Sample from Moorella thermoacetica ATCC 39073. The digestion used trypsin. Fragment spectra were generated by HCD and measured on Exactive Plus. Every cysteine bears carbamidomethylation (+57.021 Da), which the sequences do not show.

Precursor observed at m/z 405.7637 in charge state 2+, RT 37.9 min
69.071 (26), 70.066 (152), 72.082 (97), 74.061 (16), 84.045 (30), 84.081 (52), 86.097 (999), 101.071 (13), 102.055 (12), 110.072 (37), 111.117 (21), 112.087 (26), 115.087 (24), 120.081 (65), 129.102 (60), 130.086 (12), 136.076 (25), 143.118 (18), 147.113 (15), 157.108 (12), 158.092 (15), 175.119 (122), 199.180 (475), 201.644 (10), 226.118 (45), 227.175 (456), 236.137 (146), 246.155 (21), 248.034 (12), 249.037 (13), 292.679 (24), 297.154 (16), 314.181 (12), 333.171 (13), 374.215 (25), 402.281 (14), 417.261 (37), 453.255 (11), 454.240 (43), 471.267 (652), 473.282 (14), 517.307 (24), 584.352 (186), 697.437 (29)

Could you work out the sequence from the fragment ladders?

Given a precursor m/z of 405.7637 and a charge of 2+, the neutral mass equals 809.513 Da.

The y series is read from the C-terminus and starts from water plus a proton (19.018):
y1 175.119: +156.101 = R
y2 246.155: +71.036 = A
y3 374.215: +128.060 = Q
y4 471.267: +97.052 = P
y5 584.352: +113.085 = L/I
y6 697.437: +113.085 = L/I
Subtracting the last y ion from MH+: 113.08 = L/I

Peptide: LLIPQAR | calculated mass: 809.512 Da. The mass differences alone cannot distinguish L from I.

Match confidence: very high, 99%
Fragment ions:
m/z 86.097: imm(L/I)
m/z 471.267: y4+
m/z 199.180: a2+
m/z 227.175: b2+
m/z 584.352: y5+
m/z 70.066: imm(P)
m/z 236.137: y4++
m/z 175.119: y1+
m/z 226.118: int. PQ
m/z 454.240: y4-NH3+
m/z 84.045: imm(Q-NH3)
m/z 697.437: y6+
m/z 112.087: imm(R-NH3)
m/z 374.215: y3+
m/z 292.679: y5++
m/z 246.155: y2+
m/z 297.154: int. PQA
m/z 158.092: y1-NH3+
m/z 101.071: imm(Q)
m/z 157.108: y1-H2O+
m/z 453.255: y4-H2O+